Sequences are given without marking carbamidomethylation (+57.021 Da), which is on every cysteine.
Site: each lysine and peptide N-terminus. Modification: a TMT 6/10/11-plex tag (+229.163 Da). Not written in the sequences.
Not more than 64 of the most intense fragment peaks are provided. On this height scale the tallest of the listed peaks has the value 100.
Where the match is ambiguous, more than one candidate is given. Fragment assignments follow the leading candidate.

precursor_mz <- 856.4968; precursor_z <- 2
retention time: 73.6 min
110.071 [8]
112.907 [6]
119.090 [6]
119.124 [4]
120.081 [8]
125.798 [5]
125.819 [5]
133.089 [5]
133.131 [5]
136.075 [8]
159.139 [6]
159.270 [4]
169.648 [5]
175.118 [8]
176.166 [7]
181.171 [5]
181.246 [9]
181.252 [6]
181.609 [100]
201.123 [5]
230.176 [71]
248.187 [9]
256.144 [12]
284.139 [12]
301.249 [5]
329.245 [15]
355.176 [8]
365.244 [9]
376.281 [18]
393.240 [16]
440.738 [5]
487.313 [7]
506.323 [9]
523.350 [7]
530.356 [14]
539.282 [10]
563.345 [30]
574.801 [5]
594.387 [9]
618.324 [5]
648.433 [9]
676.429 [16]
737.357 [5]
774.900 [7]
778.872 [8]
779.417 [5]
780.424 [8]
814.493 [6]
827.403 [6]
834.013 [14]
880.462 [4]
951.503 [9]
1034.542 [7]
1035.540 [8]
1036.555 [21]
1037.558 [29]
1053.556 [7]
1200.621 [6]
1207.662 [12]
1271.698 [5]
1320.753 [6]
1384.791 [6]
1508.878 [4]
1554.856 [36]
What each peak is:
| m/z | ion |
|---|---|
| 376.281 | y(1) +K |
| 523.350 | y(2) +F |
| 594.387 | y(3) +A |
| 1036.555 | y(7) |
| 393.240 | b(1) +Y |
| 506.323 | b(2) +L |
| 563.345 | b(3) +G |
| 676.429 | b(4) +L |
| 365.244 | a(1) |
| 648.433 | a(4) |
| 120.081 | Imm-F |
| 136.075 | Imm-Y |
Call: YLGLPSEEAFK
Assignment confidence: confident
Runners-up: none close
Formula: C75[13C]8H128N14[15N]2O22; Error: +11.2 ppm; Matched intensity: 22%; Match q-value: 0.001; Protein's organism: Escherichia coli

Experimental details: Organism: Escherichia coli. DH5-alpha E. coli grown in LB, lysed, trypsin-digested, TMT-labelled and multiplexed with varying carrier proteome and BSA; analysed on Orbitrap Fusion by data-dependent MS2 or SPS-MS3 with real-time search. Conditions of this sample: strain: DH5-alpha; material: cell lysate digest; medium: LB broth. Digestion enzyme: trypsin. Fragmentation was carried out by HCD, with Orbitrap Fusion as the instrument.